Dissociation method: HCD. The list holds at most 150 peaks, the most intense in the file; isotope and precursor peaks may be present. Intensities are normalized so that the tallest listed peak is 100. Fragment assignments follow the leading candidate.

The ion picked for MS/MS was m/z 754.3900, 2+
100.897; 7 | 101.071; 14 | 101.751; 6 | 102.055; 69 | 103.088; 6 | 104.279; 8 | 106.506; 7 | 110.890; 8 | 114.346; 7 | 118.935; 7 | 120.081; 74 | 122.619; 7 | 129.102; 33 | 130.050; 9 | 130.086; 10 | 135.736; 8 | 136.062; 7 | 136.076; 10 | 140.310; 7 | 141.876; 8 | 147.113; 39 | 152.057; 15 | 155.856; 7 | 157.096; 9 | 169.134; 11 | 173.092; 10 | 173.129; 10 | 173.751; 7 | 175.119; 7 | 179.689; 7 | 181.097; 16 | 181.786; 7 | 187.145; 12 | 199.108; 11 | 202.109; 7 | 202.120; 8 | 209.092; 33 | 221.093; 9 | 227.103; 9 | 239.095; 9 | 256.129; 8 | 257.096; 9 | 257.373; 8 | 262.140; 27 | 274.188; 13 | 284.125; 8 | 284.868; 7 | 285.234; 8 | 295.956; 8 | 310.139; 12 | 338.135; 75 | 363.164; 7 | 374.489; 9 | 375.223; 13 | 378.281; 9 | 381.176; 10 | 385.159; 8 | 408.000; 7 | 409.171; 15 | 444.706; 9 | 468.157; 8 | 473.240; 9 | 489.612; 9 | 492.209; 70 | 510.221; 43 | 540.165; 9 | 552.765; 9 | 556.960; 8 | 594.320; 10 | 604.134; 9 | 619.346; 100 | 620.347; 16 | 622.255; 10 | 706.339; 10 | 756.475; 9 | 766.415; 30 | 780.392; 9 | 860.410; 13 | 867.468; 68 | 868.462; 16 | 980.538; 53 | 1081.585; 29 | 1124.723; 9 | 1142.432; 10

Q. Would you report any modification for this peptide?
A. No modifications to list.

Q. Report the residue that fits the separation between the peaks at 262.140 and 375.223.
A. Measured gap 113.083 versus residue mass 113.084: a match to leucine or isoleucine (L/I).

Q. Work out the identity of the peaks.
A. 102.055 = a1; 120.081 = immonium F; 129.102 = y1-H2O; 130.086 = y1-NH3; 147.113 = y1; 173.092 = internal AT; 199.108 = a2; 209.092 = b2-H2O; 227.103 = b2; 262.140 = y2; 338.135 = b3-H2O; 375.223 = y3; 409.171 = b4-H2O; 473.240 = internal PFLD; 510.221 = b5-H2O; 619.346 = y5; 620.347 = y5 13C; 766.415 = y6; 867.468 = y7; 980.538 = y8; 1081.585 = y9

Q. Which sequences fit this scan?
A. EPEATLTFPFLDK
Confidence: 0.99

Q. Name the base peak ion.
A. You are looking at y5 at m/z 619.346, which corresponds to the last 5 residues (PFLDK), charge 1+.

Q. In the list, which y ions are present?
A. y1, y2, y3, y5, y6, y7, y8 and y9.

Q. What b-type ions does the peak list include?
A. b2.